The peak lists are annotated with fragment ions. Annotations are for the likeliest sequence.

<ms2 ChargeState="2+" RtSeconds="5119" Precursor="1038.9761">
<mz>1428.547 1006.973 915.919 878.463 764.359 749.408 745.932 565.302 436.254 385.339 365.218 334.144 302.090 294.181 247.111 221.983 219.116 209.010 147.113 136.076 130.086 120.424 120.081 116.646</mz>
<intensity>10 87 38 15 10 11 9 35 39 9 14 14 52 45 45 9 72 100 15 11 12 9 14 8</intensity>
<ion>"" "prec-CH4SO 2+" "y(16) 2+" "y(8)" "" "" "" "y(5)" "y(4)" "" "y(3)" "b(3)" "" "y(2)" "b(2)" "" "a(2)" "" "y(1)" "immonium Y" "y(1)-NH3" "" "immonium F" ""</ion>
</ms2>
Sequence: M[Oxidation]VSTDEDNYKEAIEAAFK
Certainty: confident, 99%
PTMs: oxidation on M1; Mass error: +0.9 ppm; Bonds covered: 8 of 17; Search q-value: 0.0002

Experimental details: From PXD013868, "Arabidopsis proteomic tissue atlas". Material from Arabidopsis thaliana was analysed. The digestion used trypsin. The instrument in this experiment was Q Exactive HF; ions were fragmented by HCD.